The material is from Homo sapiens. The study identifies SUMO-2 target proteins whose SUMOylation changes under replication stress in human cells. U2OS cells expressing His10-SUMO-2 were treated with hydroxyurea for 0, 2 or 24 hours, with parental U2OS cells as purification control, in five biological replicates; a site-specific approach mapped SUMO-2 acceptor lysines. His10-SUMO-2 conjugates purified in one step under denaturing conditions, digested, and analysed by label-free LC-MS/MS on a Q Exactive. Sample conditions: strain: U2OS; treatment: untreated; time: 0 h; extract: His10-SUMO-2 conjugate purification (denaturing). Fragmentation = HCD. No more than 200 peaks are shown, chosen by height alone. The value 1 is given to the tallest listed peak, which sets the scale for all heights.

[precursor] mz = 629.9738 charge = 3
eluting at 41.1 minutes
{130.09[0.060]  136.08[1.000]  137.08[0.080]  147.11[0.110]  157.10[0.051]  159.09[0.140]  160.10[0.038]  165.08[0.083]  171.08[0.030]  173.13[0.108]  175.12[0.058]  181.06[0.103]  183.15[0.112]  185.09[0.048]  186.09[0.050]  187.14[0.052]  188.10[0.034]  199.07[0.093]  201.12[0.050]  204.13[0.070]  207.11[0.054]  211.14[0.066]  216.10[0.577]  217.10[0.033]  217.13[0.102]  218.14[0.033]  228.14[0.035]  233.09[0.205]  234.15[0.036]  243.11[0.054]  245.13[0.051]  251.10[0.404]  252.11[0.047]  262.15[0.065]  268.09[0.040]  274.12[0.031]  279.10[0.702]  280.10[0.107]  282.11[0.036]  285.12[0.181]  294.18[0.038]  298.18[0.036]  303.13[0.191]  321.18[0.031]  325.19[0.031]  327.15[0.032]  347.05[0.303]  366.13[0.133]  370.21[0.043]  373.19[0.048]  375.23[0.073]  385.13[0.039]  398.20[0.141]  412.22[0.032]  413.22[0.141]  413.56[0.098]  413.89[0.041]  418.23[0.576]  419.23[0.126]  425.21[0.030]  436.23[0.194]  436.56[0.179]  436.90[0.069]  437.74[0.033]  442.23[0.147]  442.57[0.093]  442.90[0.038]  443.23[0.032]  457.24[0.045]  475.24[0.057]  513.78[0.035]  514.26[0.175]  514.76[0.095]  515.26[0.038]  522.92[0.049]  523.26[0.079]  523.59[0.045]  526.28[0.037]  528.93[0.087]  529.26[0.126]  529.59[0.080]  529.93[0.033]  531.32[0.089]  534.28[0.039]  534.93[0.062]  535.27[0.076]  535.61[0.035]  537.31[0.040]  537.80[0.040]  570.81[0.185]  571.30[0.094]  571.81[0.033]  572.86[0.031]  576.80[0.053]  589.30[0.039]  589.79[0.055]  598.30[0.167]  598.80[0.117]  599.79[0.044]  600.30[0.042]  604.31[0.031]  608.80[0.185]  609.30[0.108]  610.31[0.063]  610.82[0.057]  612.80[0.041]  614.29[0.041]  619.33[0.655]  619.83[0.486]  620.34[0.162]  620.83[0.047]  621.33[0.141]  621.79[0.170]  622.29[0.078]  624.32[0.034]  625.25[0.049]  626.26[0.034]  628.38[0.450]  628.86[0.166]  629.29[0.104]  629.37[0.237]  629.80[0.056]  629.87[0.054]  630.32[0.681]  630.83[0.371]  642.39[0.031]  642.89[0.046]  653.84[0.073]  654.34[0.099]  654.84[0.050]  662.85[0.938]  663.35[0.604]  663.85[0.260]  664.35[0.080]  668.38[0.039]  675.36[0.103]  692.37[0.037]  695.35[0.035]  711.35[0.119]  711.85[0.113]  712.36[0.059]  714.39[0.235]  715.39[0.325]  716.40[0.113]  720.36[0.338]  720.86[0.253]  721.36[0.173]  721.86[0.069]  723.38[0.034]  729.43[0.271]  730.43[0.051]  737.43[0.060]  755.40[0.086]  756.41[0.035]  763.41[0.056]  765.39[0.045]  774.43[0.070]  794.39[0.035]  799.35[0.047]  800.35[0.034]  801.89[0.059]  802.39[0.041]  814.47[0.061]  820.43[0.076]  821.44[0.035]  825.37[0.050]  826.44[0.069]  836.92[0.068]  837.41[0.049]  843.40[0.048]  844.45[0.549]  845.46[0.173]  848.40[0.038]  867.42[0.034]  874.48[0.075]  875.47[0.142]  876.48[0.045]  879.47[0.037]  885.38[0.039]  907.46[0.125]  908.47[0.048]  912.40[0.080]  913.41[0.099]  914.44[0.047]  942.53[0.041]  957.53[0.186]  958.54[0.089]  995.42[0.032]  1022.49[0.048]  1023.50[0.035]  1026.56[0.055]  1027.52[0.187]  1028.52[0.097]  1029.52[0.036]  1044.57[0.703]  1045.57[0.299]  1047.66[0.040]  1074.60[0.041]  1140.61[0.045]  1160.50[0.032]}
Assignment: (ac)-SRYDSPINSASHIPSSK
Confidence: 0.90
Chemical formula: C80H126N24O29
Precursor mass error: -6.7 ppm
Matched intensity: 35%
Cleavages seen: 15 of 16
Protein: Actin-binding LIM protein 1 (ABLIM1, O14639)
Order not fixed by the main ion series: S1-R2
Fragment matches: y1-NH3+ at 130.09, Imm-Y at 136.08, Imm-Y M+1 at 137.08, y1+ at 147.11, y2+ at 234.15, internal SPI at 298.18, y3+ at 321.18, internal PIN at 325.19, internal YDS at 366.13, internal SPIN at 412.22, y4+ at 418.23, y4+ M+1 at 419.23, y9++ at 457.24, y10++ at 514.26, y10++ M+1 at 514.76, y10++ M+2 at 515.26, y5+ at 531.32, y11++ at 570.81, y11++ M+1 at 571.30, y11++ M+2 at 571.81, y12-NH3++ at 610.82, y12++ at 619.33, y12++ M+1 at 619.83, y12++ M+2 at 620.34, y12++ M+3 at 620.83, y13-H2O++ at 653.84, y13-NH3++ at 654.34, y13-NH3++ M+1 at 654.84, y13++ at 662.85, y13++ M+1 at 663.35, y13++ M+2 at 663.85, y13++ M+3 at 664.35, y6+ at 668.38, y14-H2O++ at 711.35, y14-H2O++ M+1 at 711.85, y14-H2O++ M+2 at 712.36, y14++ at 720.36, y14++ M+1 at 720.86, y14++ M+2 at 721.36, y14++ M+3 at 721.86, y7+ at 755.40, y7+ M+1 at 756.41, y15++ at 801.89, y15++ M+1 at 802.39, y8+ at 826.44, b7-H2O+ at 843.40, y10+ at 1027.52, y10+ M+1 at 1028.52, y10+ M+2 at 1029.52, y11+ at 1140.61